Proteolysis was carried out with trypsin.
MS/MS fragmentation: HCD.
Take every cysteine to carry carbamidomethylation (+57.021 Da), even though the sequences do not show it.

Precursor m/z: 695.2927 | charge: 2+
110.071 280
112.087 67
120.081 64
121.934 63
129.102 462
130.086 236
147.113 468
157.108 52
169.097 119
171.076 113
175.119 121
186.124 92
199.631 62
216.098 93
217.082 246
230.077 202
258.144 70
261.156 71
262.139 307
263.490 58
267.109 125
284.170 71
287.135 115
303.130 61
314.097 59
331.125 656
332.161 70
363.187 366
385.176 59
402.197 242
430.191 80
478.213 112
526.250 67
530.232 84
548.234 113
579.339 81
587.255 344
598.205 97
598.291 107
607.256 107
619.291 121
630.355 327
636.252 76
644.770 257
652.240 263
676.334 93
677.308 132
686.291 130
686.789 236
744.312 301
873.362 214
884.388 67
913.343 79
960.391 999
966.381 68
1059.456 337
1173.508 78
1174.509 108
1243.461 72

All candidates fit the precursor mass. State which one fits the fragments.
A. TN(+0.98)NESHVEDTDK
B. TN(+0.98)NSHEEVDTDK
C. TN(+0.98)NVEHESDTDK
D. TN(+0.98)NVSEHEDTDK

Best fit: D
Match counts for b and y ions: 13 for A, 12 for B, 14 for C and 17 for D.

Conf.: high, 98%
Peak annotations: 110.07 [imm H], 129.10 [y1-H2O], 130.09 [y1-NH3], 147.11 [y1], 217.08 [b2], 230.08 [internal-N(+0.98)N], 262.14 [y2], 267.11 [internal-EH], 303.13 [a3], 314.10 [b3-NH3], 331.13 [b3], 363.19 [y3], 402.20 [a4], 430.19 [b4], 478.21 [y4], 530.23 [y9^2], 587.26 [y10^2], 607.26 [y5], 636.25 [y11-NH3^2], 644.77 [y11^2], 686.29 [precursor-H2O^2], 744.31 [y6], 873.36 [y7], 960.39 [y8], 1059.46 [y9], 1173.51 [y10], 1174.51 [y10 iso1], 1243.46 [b11]